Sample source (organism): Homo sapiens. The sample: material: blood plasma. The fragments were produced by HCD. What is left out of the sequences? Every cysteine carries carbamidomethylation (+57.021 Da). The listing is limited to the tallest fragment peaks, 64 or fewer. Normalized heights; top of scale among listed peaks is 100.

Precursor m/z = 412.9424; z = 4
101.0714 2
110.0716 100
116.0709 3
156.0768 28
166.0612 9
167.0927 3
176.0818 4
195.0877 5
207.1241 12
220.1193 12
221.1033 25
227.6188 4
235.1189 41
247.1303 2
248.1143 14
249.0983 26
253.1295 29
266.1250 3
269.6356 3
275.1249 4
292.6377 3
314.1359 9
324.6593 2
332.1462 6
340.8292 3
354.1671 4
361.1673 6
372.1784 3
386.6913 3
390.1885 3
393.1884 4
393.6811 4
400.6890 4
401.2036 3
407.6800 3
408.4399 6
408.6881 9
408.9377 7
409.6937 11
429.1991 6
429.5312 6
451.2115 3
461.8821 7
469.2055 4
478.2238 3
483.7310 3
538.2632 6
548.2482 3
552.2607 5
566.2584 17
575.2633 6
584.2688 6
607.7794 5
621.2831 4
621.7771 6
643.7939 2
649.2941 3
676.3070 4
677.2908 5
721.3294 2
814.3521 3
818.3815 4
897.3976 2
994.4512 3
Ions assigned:
- 110.0716: H immonium
- 235.1189: y2-H2O
- 253.1295: y2
- 156.0768: y1
- 249.0983: b2-NH3
- 566.2584: internal PHGHH
- 248.1143: b2-H2O
- 409.6937: y7^2
- 408.6881: prec-NH3^4
- 461.8821: y12^3
- 408.9377: prec-NH3^4 13C
- 332.1462: internal HGH
- 429.5312: y11^3
- 575.2633: y10^2
- 584.2688: y5
- 361.1673: y6^2
- 429.1991: internal HPHG
- 621.7771: b11-NH3^2
- 408.4399: prec-H2O^4
- 677.2908: b6-NH3
- 195.0877: internal HG
- 818.3815: y7
- 275.1249: internal HH
- 676.3070: b6-H2O
- 621.2831: b11-H2O^2
- 469.2055: internal HGHH
- 167.0927: internal HG-CO
- 814.3521: b7-NH3
- 478.2238: y8^2
- 292.6377: y5^2
- 390.1885: y3
- 372.1784: y3-H2O
- 407.6800: b7-NH3^2
- 266.1250: b2
- 643.7939: y11^2
- 721.3294: y6
- 247.1303: internal HH-CO
- 101.0714: a1
Possible identities:
  QHPHGHHPHGHHPH (99%)
PTMs: none
Chemical formula: C72H93N31O16
Bonds covered: 10 of 13
Source protein: Histidine-rich glycoprotein (HRG, P04196)
Position in protein: 379-392
Neutral mass: 1647.740 Da
Order not shown by the fragments: Q1-H2, G5-H6, G10-H11